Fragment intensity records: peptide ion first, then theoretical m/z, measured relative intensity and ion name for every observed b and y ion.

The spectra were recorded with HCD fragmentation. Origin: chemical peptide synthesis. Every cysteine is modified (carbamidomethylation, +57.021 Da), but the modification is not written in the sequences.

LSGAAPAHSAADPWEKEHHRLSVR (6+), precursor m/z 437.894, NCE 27
BEGIN PEAKS
525.283: I = 100 y12+++
645.855: I = 22 y10++
581.334: I = 14 y9++
492.932: I = 12 y11+++
738.895: I = 11 y11++
452.765: I = 8 y7++
517.286: I = 8 y8++
639.994: I = 8 y16+++
201.123: I = 7 b2
787.421: I = 7 y12++
384.235: I = 6 y6++
685.680: I = 5 y17+++
430.906: I = 4 y10+++
175.119: I = 3 y1
387.892: I = 3 y9+++
610.983: I = 3 y15+++
741.710: I = 3 y19+++
258.145: I = 2 b3
329.182: I = 2 b4
563.625: I = 2 y13+++
587.304: I = 2 y14+++
709.359: I = 2 y18+++
959.488: I = 2 y16++
302.179: I = 1 y7+++
474.303: I = 1 y4
765.389: I = 1 y20+++
END PEAKS

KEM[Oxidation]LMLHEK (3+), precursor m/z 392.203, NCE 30
BEGIN PEAKS
413.214: I = 100 y3
526.298: I = 92 y4
258.145: I = 66 b2
147.113: I = 64 y1
518.264: I = 52 b4
276.155: I = 36 y2
657.339: I = 36 y5
405.180: I = 30 b3
207.111: I = 28 y3++
770.423: I = 20 y6
649.305: I = 10 b5
762.389: I = 10 b6
203.094: I = 6 b3++
450.228: I = 6 b7++
459.233: I = 6 y7++
514.749: I = 6 b8++
263.653: I = 4 y4++
329.173: I = 2 y5++
END PEAKS

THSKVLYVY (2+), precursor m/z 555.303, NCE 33
BEGIN PEAKS
182.081: I = 100 y1
239.114: I = 97 b2
829.457: I = 67 b7
281.150: I = 46 y2
415.232: I = 39 b7++
553.309: I = 34 b5
666.393: I = 33 b6
277.158: I = 17 b5++
464.766: I = 17 b8++
928.525: I = 17 b8
326.146: I = 14 b3
871.492: I = 14 y7
454.241: I = 12 b4
504.779: I = 11 y8++
333.700: I = 6 b6++
444.213: I = 3 y3
END PEAKS

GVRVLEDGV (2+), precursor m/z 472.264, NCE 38
BEGIN PEAKS
769.420: I = 100 b7
118.086: I = 62 y1
654.393: I = 52 b6
313.198: I = 50 b3
826.442: I = 50 b8
175.108: I = 43 y2
525.351: I = 43 b5
412.267: I = 28 b4
157.097: I = 13 b2
787.431: I = 5 y7
290.135: I = 3 y3
263.179: I = 2 b5++
END PEAKS

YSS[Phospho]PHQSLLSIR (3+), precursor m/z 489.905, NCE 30
BEGIN PEAKS
816.494: I = 100 y7
375.235: I = 91 y3
488.319: I = 89 y4
688.435: I = 79 y6
525.806: I = 78 y9++
477.280: I = 40 y8++
288.203: I = 29 y2
601.403: I = 27 y5
175.119: I = 25 y1
953.553: I = 25 y8
251.103: I = 21 b2
609.306: I = 21 y10++
652.822: I = 20 y11++
652.213: I = 10 b5
867.303: I = 10 b7
418.101: I = 9 b3
980.387: I = 8 b8
END PEAKS

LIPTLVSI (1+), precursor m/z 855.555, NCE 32
BEGIN PEAKS
629.387: I = 100 y6
425.276: I = 33 b4
637.428: I = 25 b6
538.360: I = 21 b5
219.134: I = 15 y2
227.175: I = 14 b2
724.460: I = 6 b7
431.286: I = 5 y4
318.202: I = 4 y3
END PEAKS

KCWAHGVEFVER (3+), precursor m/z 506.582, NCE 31
BEGIN PEAKS
835.431: I = 100 y7
679.341: I = 98 y5
695.322: I = 74 y11++
370.668: I = 62 b6++
550.298: I = 53 y4
486.749: I = 51 y8++
342.158: I = 36 b5++
175.119: I = 32 y1
778.409: I = 29 y6
972.490: I = 20 y8
403.230: I = 19 y3
615.307: I = 18 y10++
546.249: I = 17 b4
484.724: I = 16 b8++
1043.527: I = 14 y9
683.308: I = 13 b5
420.203: I = 12 b7++
304.162: I = 11 y2
522.267: I = 11 y9++
740.330: I = 9 b6
558.258: I = 8 b9++
289.133: I = 6 b2
968.441: I = 3 b8
607.792: I = 2 b10++
672.314: I = 2 b11++
839.398: I = 2 b7
END PEAKS

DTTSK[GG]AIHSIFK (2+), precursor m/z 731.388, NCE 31
BEGIN PEAKS
623.351: I = 100 y10++
815.477: I = 94 y7
294.181: I = 89 y2
631.356: I = 81 y5
494.297: I = 69 y4
572.827: I = 51 y9++
147.113: I = 45 y1
1144.647: I = 44 y9
673.875: I = 43 y11++
744.440: I = 36 y6
968.480: I = 34 b8
1168.596: I = 34 b10
1057.615: I = 33 y8
529.311: I = 26 y8++
217.082: I = 24 b2
1245.695: I = 22 y10
1055.512: I = 20 b9
1315.664: I = 19 b11
407.265: I = 18 y3
831.421: I = 14 b7
718.337: I = 13 b6
528.259: I = 10 b9++
647.299: I = 7 b5
318.130: I = 4 b3
END PEAKS

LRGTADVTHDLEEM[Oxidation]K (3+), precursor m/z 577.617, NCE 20
BEGIN PEAKS
559.263: I = 100 y9++
719.352: I = 60 b13++
614.326: I = 52 b6
459.205: I = 42 y7++
294.148: I = 38 y2
654.831: I = 32 b12++
533.767: I = 30 b10++
476.254: I = 26 b9++
792.870: I = 25 b14++
780.344: I = 22 y6
814.442: I = 16 b8
590.309: I = 14 b11++
665.317: I = 14 y5
713.394: I = 13 b7
917.403: I = 13 y7
423.191: I = 11 y3
509.729: I = 10 y8++
147.113: I = 8 y1
731.330: I = 8 y13++
407.725: I = 7 b8++
END PEAKS

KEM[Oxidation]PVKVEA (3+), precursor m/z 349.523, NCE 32
BEGIN PEAKS
405.180: I = 100 b3
601.301: I = 69 b5
446.261: I = 62 y4
258.145: I = 29 b2
203.094: I = 26 b3++
502.233: I = 21 b4
729.396: I = 21 b6
414.736: I = 17 b7++
545.329: I = 10 y5
318.166: I = 7 y3
321.695: I = 7 y6++
642.382: I = 7 y6
219.098: I = 5 y2
END PEAKS

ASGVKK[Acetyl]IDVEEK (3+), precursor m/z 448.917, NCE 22
BEGIN PEAKS
593.838: I = 100 y10++
637.354: I = 61 y11++
159.076: I = 16 b2
619.293: I = 13 y5
515.793: I = 8 y8++
504.266: I = 7 y4
565.327: I = 5 y9++
276.155: I = 4 y2
613.367: I = 4 b6
405.198: I = 3 y3
421.243: I = 3 b8++
732.377: I = 3 y6
307.187: I = 2 b6++
902.483: I = 2 y7
147.113: I = 1 y1
363.729: I = 1 b7++
726.451: I = 1 b7
841.478: I = 1 b8
END PEAKS